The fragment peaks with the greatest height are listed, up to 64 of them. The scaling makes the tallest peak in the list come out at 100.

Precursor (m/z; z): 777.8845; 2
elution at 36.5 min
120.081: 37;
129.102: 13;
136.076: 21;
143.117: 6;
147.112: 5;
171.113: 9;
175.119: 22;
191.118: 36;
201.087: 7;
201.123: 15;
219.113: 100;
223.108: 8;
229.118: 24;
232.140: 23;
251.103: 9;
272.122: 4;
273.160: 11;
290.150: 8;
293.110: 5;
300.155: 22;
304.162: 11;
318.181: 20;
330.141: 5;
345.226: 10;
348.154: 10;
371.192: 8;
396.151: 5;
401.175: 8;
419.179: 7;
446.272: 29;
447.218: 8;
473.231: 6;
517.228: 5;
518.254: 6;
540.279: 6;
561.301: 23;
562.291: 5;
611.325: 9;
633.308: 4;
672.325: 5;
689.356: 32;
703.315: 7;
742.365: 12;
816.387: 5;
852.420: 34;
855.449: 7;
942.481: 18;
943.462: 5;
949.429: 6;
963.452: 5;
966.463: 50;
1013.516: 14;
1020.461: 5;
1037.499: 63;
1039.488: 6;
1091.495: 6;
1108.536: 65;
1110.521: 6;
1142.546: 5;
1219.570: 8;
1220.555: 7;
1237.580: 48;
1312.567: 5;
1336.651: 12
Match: FAVEAANYQDTIGR
Chance of being right: 99%
Lower-ranked matches: nothing close
Modifications: none
Molecular formula: C68H103N19O23
Error: +4.5 ppm
Explained intensity: 74%
Bond coverage: 12 of 13
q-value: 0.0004
Protein match: Vimentin (VIM, P08670)
Measured neutral mass: 1553.754 Da
Explained peaks: b2 219.11, y10 1108.54, y9 1037.50, y8 966.46, y11 1237.58, imm. F 120.08, a2 191.12, y7 852.42, y6 689.36, y4 446.27, VE internal 229.12, y2 232.14, y5 561.30, AVE internal 300.16, y1 175.12, imm. Y 136.08, b3 318.18, VE-CO internal 201.12, y12 1336.65, y3 345.23, AV internal 171.11, y11-H2O 1219.57, AVEA internal 371.19, y11-NH3 1220.56, EA internal 201.09, AV-CO internal 143.12, y8-NH3 949.43, y6-NH3 672.33, EAA internal 272.12

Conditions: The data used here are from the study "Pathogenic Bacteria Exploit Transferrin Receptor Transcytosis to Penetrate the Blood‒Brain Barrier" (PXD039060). Derived from Homo sapiens. Experimental condition: strain: HBMEC (human brain microvascular endothelial cells). Protein cleavage by trypsin. Instrument = Q Exactive HF; fragmentation = HCD.